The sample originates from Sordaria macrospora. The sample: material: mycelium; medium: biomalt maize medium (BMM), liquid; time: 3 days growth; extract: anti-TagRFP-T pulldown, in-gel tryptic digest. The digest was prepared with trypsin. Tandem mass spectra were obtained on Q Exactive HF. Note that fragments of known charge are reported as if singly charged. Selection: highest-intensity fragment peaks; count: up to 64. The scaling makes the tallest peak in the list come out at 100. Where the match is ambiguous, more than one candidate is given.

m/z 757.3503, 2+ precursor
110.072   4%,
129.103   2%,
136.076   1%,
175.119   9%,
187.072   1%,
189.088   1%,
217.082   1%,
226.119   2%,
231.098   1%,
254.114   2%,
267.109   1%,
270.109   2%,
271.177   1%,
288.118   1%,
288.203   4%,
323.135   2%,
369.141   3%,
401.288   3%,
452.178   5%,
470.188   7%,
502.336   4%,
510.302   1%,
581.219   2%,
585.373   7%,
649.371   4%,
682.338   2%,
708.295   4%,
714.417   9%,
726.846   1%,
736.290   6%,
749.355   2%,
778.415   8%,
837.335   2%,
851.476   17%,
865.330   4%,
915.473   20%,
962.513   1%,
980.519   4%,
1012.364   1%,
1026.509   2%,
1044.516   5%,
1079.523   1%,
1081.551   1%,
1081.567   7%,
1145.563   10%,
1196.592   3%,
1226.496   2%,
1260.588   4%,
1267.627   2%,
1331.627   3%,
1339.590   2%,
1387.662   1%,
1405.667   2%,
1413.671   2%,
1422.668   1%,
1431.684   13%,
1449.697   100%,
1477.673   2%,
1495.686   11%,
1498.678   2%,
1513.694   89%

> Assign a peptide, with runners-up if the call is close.
1) (pyro)-QAADTEHEM(ox)TLLR	99%

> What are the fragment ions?
175.12 is y(1); 288.20 is y(2); 401.29 is y(3); 502.34 is y(4); 649.37 is y(5); 778.42 is y(6); 915.47 is y(7); 1044.52 is y(8); 1145.56 is y(9); 1260.59 is y(10); 1331.63 is y(11); 254.11 is b(3); 369.14 is b(4); 470.19 is b(5); 736.29 is b(7); 865.33 is b(8); 1012.36 is b(9); 1226.50 is b(11); 1339.59 is b(12); 271.18 is y(2)-NH3; 585.37 is y(5)-CH4SO; 714.42 is y(6)-CH4SO; 851.48 is y(7)-CH4SO; 980.52 is y(8)-CH4SO; 1026.51 is y(8)-H2O; 1081.57 is y(9)-CH4SO; 1196.59 is y(10)-CH4SO; 1267.63 is y(11)-CH4SO; 452.18 is b(5)-H2O; 581.22 is b(6)-H2O; 226.12 is a(3); 708.30 is a(7); 837.34 is a(8); 1513.69 is precursor; 270.11 is ADT-H2O internal; 288.12 is ADT internal; 110.07 is imm(H)

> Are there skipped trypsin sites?
There are none.

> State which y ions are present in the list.
y1, y2, y3, y4, y5, y6, y7, y8, y9, y10 and y11.

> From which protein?
Major facilitator superfamily (MFS) profile domain-containing protein (SMACR_03079, A0A8S8ZU08), residues 38 to 50.

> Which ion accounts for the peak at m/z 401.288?
The peak at m/z 401.288 belongs to y(3), i.e. the last 3 residues (LLR), charge 1+.